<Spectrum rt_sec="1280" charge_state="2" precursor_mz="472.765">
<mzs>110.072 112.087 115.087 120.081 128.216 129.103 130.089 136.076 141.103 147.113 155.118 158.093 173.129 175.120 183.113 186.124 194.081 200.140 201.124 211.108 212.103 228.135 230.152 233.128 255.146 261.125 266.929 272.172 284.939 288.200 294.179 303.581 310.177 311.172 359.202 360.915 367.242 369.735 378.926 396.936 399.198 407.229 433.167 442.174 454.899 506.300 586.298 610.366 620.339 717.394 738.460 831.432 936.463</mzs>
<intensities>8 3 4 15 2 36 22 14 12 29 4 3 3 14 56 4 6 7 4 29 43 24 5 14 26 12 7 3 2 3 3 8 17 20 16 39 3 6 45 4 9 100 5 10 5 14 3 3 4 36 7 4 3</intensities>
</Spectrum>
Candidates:
1) LNPNVPYK: 99%
Mods: none; Theoretical neutral mass: 943.5127 Da; Intensity explained: 57%; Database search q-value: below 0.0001; Observed mass: 943.515 Da
Labelled peaks: 129.103 y1-18; 130.089 y1-17; 136.076 imm. Y; 147.113 y1; 200.140 a2; 211.108 b2-17; 212.103 internal NP; 228.135 b2; 233.128 internal PY-28; 261.125 internal PY; 310.177 y2; 311.172 internal PNV; 359.202 y6(2+); 407.229 y3; 506.300 y4; 620.339 y5; 717.394 y6; 831.432 y7

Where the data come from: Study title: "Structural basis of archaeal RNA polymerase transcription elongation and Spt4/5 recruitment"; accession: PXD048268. Organism(s): Pyrococcus furiosus. Recorded for this sample: material: His-tag affinity eluate from cell lysate; genotype: His-tagged rpoD (RNA polymerase subunit D); treatment: pulldown bait: His-tagged RNA polymerase; time: 12 hours growth; medium: half-strength SME with yeast extract, peptone, pyruvate; setting: 95 °C, anaerobic. enzyme=trypsin. For these measurements the instrument was Q Exactive HF.